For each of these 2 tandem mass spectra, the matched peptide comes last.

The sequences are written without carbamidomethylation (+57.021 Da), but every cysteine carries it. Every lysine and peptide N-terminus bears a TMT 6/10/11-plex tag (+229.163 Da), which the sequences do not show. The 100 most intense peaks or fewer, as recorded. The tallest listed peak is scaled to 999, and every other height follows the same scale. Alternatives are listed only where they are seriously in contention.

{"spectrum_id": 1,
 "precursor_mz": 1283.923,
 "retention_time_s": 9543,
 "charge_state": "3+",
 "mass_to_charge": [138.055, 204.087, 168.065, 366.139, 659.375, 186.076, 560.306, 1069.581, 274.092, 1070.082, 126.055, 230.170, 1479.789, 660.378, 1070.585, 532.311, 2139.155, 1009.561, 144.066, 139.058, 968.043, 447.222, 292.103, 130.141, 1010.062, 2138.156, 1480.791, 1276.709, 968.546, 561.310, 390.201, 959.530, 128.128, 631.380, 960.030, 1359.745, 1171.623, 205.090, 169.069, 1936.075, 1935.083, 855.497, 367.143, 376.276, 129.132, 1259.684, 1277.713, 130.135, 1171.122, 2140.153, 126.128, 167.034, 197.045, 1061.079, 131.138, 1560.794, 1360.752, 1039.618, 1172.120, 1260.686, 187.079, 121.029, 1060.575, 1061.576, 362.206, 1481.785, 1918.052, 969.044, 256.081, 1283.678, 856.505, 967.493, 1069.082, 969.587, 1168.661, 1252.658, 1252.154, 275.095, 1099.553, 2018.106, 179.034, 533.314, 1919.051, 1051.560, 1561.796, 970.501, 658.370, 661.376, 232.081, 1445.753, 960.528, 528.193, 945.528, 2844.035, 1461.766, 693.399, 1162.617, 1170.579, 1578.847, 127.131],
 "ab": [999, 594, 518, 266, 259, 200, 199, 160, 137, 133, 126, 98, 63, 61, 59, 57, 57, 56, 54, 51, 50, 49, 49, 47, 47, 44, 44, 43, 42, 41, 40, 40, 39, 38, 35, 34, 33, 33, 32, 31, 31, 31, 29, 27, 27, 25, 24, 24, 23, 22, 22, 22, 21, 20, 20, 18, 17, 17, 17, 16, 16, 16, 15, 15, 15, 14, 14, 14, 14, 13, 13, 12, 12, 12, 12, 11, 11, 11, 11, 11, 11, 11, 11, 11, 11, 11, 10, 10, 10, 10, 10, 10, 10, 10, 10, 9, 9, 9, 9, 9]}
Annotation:
ion	m/z
tag reporter	126.128
tag reporter	127.131
tag reporter	128.128
tag reporter	129.132
tag reporter	130.135
tag reporter	130.141
tag reporter	131.138
oxonium HexNAc fragment	138.055
oxonium HexNAc fragment M+1	139.058
oxonium HexNAc fragment	144.066
oxonium HexNAc-2H2O	168.065
oxonium HexNAc-2H2O M+1	169.069
oxonium HexNAc-H2O	186.076
oxonium HexNAc-H2O M+1	187.079
oxonium HexNAc	204.087
oxonium HexNAc M+1	205.090
whole tag	230.170
oxonium NeuAc-H2O	274.092
oxonium NeuAc-H2O M+1	275.095
oxonium NeuAc	292.103
a1	362.206
oxonium HexHexNAc	366.139
oxonium HexHexNAc M+1	367.143
y1	376.276
b1	390.201
b2	447.222
a3	532.311
a3 M+1	533.314
b3	560.306
b3 M+1	561.310
a4	631.380
b4	659.375
b4 M+1	660.378
b4 M+2	661.376
b6	855.497
b6 M+1	856.505
Y0++	968.043
Y0++ M+1	968.546
Y0++ M+2	969.044
b8	1039.618
Y1++	1069.581
Y1++ M+1	1070.082
Y1++ M+2	1070.585
b9	1168.661
Y2++	1171.122
Y2++ M+1	1171.623
Y2++ M+2	1172.120
Y3++	1252.154
Y3++ M+1	1252.658
y9-NH3	1259.684
y9-NH3 M+1	1260.686
y9	1276.709
y9 M+1	1277.713
Y0	1935.083
Y0 M+1	1936.075
Y1	2138.156
Y1 M+1	2139.155
Y1 M+2	2140.153
Assignment: CGLVPVLAENYN(+1913.68)K via the M+1 peak
Reliability: 0.90
Formula: C154[13C]8H264N24[15N]2O77S; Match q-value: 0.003

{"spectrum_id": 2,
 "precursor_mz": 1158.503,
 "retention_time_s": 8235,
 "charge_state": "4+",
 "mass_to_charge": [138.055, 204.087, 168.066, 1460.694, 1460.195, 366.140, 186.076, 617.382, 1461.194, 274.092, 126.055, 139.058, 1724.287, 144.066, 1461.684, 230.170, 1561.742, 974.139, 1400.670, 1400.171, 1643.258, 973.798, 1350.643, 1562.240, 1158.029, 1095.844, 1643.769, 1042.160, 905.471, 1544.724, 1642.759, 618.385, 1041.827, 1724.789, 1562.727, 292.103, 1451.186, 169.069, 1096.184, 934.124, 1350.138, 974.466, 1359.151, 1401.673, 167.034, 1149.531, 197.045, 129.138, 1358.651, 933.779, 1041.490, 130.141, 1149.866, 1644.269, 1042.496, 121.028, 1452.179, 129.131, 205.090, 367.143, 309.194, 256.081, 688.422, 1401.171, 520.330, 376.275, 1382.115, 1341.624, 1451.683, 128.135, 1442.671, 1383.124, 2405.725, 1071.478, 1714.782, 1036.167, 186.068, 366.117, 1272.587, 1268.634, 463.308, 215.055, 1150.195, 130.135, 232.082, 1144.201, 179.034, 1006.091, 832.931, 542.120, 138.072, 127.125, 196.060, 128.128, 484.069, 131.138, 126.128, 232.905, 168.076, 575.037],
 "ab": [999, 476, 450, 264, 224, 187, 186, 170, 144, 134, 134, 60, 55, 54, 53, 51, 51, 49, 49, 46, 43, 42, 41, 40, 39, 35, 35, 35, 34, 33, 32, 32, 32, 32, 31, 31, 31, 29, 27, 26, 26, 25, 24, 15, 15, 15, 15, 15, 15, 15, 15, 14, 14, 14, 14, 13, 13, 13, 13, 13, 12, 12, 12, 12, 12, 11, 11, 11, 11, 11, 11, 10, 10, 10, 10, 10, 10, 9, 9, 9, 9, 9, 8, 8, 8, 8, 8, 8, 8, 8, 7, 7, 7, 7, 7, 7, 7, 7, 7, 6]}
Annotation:
ion	m/z
tag reporter	126.128
tag reporter	127.125
tag reporter	128.128
tag reporter	128.135
tag reporter	129.131
tag reporter	129.138
tag reporter	130.135
tag reporter	130.141
tag reporter	131.138
oxonium HexNAc fragment	138.055
oxonium HexNAc fragment M+1	139.058
oxonium HexNAc fragment	144.066
oxonium HexNAc-2H2O	168.066
oxonium HexNAc-2H2O M+1	169.069
oxonium HexNAc-H2O	186.076
oxonium HexNAc	204.087
oxonium HexNAc M+1	205.090
whole tag	230.170
oxonium NeuAc-H2O	274.092
oxonium NeuAc	292.103
y4++	309.194
oxonium HexHexNAc	366.140
oxonium HexHexNAc M+1	367.143
y1	376.275
y3	520.330
y4	617.382
y4 M+1	618.385
y5	688.422
y7	905.471
Y1+++	973.798
Y1+++ M+1	974.139
Y1+++ M+2	974.466
Y2+++	1041.490
Y2+++ M+1	1041.827
Y2+++ M+2	1042.160
Y2+++ M+3	1042.496
Y4+++	1149.531
Y4+++ M+1	1149.866
Y4+++ M+2	1150.195
Y0++	1358.651
Y0++ M+1	1359.151
Y1++	1460.195
Y1++ M+1	1460.694
Y1++ M+2	1461.194
Y1++ M+3	1461.684
y12	1544.724
Y2++	1561.742
Y2++ M+1	1562.240
Y3++	1642.759
Y3++ M+1	1643.258
Y3++ M+2	1643.769
Y3++ M+3	1644.269
Assignment: IN(+1913.68)HCRFDEFFSEGCAPGSK via the M+1 peak
Reliability: 0.90
Formula: C186[13C]8H299N35[15N]2O88S2; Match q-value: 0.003

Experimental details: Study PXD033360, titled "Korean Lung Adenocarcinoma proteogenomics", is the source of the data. Species of origin: Homo sapiens. Digestion was done with trypsin. Run on Q Exactive, fragmented with HCD.